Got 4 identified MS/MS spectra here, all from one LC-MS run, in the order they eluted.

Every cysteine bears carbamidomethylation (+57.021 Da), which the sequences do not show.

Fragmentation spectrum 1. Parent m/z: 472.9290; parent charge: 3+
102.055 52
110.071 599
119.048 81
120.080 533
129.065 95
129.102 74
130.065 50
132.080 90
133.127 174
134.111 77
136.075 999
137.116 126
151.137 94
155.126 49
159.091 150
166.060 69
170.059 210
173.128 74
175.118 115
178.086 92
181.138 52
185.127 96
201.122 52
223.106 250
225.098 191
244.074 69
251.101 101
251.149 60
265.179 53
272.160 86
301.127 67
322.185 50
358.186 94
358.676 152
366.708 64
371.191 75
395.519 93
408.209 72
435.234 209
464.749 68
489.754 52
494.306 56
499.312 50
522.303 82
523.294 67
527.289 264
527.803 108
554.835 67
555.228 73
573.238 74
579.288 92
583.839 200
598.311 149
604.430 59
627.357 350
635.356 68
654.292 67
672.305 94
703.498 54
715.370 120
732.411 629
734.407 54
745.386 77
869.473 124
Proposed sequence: YSLALHPNAFKR
Confidence: 99%
Other contenders: -
PTMs: none
Chemical formula: C66H101N19O16
Share of listed intensity explained: 53%
Annotated peaks: 110.071 (imm H); 120.080 (imm F); 136.075 (imm Y); 173.128 (internal-SL-CO); 175.118 (y1); 185.127 (internal-LA); 201.122 (internal-SL); 223.106 (a2); 251.101 (b2); 251.149 (internal-LH); 272.160 (internal-SLA); 322.185 (internal-ALH); 366.708 (y6(2+)); 435.234 (y7(2+)); 583.839 (y10(2+)); 627.357 (y11(2+)); 635.356 (y5); 732.411 (y6); 869.473 (y7)

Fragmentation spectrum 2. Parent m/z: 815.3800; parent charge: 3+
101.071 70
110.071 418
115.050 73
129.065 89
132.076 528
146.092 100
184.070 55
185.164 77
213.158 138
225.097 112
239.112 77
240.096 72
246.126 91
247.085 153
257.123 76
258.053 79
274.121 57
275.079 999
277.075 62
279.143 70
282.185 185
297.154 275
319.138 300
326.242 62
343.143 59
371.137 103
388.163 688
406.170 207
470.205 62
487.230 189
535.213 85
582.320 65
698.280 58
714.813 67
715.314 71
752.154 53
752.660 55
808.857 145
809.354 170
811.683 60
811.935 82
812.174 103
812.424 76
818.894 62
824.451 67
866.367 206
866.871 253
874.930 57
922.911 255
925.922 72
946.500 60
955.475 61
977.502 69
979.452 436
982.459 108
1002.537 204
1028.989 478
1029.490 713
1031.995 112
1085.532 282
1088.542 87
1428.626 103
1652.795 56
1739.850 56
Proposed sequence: NCIVLIDSTPYRQWYESHY
Confidence: 99%
Other contenders: -
PTMs: only the fixed ones
Chemical formula: C111H158N28O33S
Share of listed intensity explained: 68%
Annotated peaks: 101.071 (imm Q); 110.071 (imm H); 185.164 (internal-IV-CO); 213.158 (internal-IV); 225.097 (internal-SH); 246.126 (internal-CI-CO); 247.085 (a2); 258.053 (b2-NH3); 274.121 (internal-CI); 275.079 (b2); 319.138 (y2); 326.242 (internal-IVL); 371.137 (b3-NH3); 388.163 (b3); 406.170 (y3); 470.205 (b4-NH3); 487.230 (b4); 535.213 (y4); 698.280 (y5); 714.813 (y10(2+)); 715.314 (y10(2+) M+1); 808.857 (y12(2+)); 809.354 (y12(2+) M+1); 866.367 (y13(2+)); 866.871 (y13(2+) M+1); 922.911 (y14(2+)); 979.452 (y15(2+)); 1028.989 (y16(2+)); 1029.490 (y16(2+) M+1); 1085.532 (y17(2+)); 1428.626 (y10)

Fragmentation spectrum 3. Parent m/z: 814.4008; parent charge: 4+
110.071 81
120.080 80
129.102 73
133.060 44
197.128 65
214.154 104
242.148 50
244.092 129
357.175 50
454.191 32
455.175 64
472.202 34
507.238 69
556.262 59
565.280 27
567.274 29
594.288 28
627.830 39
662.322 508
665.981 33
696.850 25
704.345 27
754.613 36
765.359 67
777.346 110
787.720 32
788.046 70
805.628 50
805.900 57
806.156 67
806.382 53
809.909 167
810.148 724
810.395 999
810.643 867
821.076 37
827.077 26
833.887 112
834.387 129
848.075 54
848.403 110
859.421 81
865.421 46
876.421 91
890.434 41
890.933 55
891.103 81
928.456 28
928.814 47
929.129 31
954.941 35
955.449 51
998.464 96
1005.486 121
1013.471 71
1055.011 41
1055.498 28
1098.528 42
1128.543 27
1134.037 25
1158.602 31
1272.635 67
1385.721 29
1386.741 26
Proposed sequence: [Acetyl]-LDNLKGTFSQLSELHCDKLHVDPENFR
Confidence: 90%
Other contenders: -
PTMs: acetylation on the N-terminus
Chemical formula: C142H220N40O46S
Share of listed intensity explained: 70%
Annotated peaks: 110.071 (imm H); 120.080 (imm F); 357.175 (a3); 507.238 (y8(2+)); 556.262 (y13(3+)); 565.280 (y4); 627.830 (y10(2+)); 662.322 (y5); 665.981 (y16(3+)); 765.359 (y12(2+)); 777.346 (y6); 809.909 (parent-H2O(4+)); 810.148 (parent-NH3(4+)); 810.395 (parent-NH3(4+) M+1); 810.643 (parent-NH3(4+) M+2); 833.887 (y13(2+)); 834.387 (y13(2+) M+1); 876.421 (y7); 890.434 (y14(2+)); 890.933 (y14(2+) M+1); 954.941 (y15(2+)); 955.449 (y15(2+) M+1); 998.464 (y16(2+)); 1013.471 (y8); 1055.011 (y17(2+))

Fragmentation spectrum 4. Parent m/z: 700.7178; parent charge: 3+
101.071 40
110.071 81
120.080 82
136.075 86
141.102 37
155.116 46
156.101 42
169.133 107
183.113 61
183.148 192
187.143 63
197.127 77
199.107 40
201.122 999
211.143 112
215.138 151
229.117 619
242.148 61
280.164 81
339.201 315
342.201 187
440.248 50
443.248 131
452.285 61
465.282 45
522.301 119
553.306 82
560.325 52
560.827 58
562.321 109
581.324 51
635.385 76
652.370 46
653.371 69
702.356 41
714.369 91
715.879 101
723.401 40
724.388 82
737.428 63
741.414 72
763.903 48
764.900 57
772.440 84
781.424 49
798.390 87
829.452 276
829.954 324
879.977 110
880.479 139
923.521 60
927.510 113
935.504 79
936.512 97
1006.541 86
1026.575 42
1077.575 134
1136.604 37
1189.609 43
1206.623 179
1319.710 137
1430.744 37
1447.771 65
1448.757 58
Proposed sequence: DILTPIQIEAAYHLGPHVI
Confidence: 99%
Other contenders: -
PTMs: none
Chemical formula: C98H154N24O27
Share of listed intensity explained: 77%
Annotated peaks: 101.071 (imm Q); 110.071 (imm H); 136.075 (imm Y); 183.148 (internal-PI-CO); 187.143 (internal-LT-CO); 197.127 (internal-LT-H2O); 199.107 (internal-TP); 201.122 (a2); 211.143 (internal-PI); 215.138 (internal-LT); 229.117 (b2); 242.148 (internal-IQ); 339.201 (internal-PIQ); 342.201 (b3); 440.248 (internal-TPIQ); 443.248 (b4); 452.285 (internal-PIQI); 465.282 (y4); 522.301 (y5); 581.324 (internal-PIQIE); 635.385 (y6); 715.879 (y13-NH3(2+)); 724.388 (y13(2+)); 772.440 (y7); 829.452 (y15(2+)); 829.954 (y15(2+) M+1); 879.977 (y16(2+)); 880.479 (y16(2+) M+1); 927.510 (y17-H2O(2+)); 935.504 (y8); 936.512 (y17(2+)); 1006.541 (y9); 1077.575 (y10); 1206.623 (y11); 1319.710 (y12); 1430.744 (y13-NH3); 1447.771 (y13)

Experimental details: The biological source of the sample is Homo sapiens. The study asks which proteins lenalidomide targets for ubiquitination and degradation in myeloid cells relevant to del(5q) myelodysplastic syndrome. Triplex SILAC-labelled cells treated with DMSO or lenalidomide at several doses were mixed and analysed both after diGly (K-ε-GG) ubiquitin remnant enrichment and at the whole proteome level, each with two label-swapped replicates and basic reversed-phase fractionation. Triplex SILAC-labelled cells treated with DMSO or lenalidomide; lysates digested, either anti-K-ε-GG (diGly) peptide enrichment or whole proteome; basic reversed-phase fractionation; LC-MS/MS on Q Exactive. Frag. method: HCD.